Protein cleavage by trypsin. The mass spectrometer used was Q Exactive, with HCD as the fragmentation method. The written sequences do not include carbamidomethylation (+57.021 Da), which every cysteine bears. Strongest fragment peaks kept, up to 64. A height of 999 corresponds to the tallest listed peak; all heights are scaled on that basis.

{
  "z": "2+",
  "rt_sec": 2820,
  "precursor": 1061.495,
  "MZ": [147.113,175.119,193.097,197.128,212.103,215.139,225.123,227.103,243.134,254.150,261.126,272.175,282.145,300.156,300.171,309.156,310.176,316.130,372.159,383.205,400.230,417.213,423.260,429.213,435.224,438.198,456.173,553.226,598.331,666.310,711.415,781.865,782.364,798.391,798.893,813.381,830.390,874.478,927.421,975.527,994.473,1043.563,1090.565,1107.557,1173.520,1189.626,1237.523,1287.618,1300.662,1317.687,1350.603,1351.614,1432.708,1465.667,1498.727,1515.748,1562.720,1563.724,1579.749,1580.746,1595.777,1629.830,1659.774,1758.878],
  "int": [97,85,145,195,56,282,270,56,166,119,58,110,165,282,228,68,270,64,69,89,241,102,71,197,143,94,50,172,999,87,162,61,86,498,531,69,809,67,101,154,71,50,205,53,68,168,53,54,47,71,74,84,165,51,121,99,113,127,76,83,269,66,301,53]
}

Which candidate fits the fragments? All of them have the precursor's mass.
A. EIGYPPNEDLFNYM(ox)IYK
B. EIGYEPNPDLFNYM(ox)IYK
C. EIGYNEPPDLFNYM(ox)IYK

The answer is A, EIGYPPNEDLFNYM(ox)IYK. Tally of matched b and y ions: 13 for A, 9 for B and 9 for C.

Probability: 99%
Explained peaks: y1 at 147.11 | y2 at 310.18 | y3 at 423.26 | y7 at 994.47 | y8 at 1107.56 | y10 at 1351.61 | y11 at 1465.67 | y12 at 1562.72 | y12²⁺ at 781.87 | y13 at 1659.77 | y13²⁺ at 830.39 | b2 at 243.13 | b3 at 300.16 | y8-CH4SO at 1043.56 | y10-CH4SO at 1287.62 | y12-CH4SO at 1498.73 | y13-CH4SO at 1595.78 | y13-CH4SO²⁺ at 798.39 | b2-H2O at 225.12 | b3-H2O at 282.15 | a2 at 215.14 | int PPN at 309.16 | int PPNE at 438.20 | int PNED at 456.17 | int PPNED at 553.23 | int PPNEDL at 666.31 | y12²⁺+i at 782.36 | y13-CH4SO²⁺+i at 798.89 | y12+i at 1563.72